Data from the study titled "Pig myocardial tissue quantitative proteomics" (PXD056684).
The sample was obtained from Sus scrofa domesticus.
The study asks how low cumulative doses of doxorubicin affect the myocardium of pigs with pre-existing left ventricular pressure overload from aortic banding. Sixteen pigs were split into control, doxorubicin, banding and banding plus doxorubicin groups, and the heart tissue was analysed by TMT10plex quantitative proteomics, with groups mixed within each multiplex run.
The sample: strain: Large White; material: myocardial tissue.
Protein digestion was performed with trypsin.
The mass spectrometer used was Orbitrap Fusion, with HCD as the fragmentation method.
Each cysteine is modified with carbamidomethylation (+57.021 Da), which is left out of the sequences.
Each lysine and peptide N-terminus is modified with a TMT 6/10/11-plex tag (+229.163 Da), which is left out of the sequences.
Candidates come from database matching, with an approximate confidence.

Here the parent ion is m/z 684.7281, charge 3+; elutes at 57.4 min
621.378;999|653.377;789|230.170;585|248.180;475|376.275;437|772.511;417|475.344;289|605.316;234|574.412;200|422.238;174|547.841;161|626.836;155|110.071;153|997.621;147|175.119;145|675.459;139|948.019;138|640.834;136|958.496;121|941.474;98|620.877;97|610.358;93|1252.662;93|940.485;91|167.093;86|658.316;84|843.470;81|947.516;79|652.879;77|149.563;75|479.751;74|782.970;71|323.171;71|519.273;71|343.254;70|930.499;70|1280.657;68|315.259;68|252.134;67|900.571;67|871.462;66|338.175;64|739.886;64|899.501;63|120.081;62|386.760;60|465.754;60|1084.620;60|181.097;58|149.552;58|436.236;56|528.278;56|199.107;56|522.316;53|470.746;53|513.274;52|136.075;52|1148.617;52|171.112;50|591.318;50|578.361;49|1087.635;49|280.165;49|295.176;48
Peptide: CREPVSPPGAPTVVK (0.99)
Elemental formula: C85[13C]8H156N22[15N]2O25S
Monoisotopic mass: 2051.1603 Da
Mass error: +1.0 ppm
Intensity explained: 47%
Bond coverage: 11 of 14
Peak annotations: {"cleaved tag": 230.170, "internal PPG": 252.134, "internal PPGA": 323.171, "b3^2": 338.175, "y1": 376.275, "y5^2": 386.760, "b5^2": 436.236, "b6-H2O^2": 470.746, "y2": 475.344, "b6^2": 479.751, "b7-H2O^2": 519.273, "b7^2": 528.278, "y9^2": 547.841, "y3": 574.412, "b9^2": 605.316, "b10^2": 640.834, "b3-NH3": 658.316, "y4": 675.459, "b12^2": 739.886, "y5": 772.511, "a5": 843.470, "b5": 871.462, "y7": 900.571, "a6": 930.499, "b6-H2O": 940.485, "b6-NH3": 941.474, "b6": 958.496, "y8": 997.621, "a10": 1252.662, "b10": 1280.657}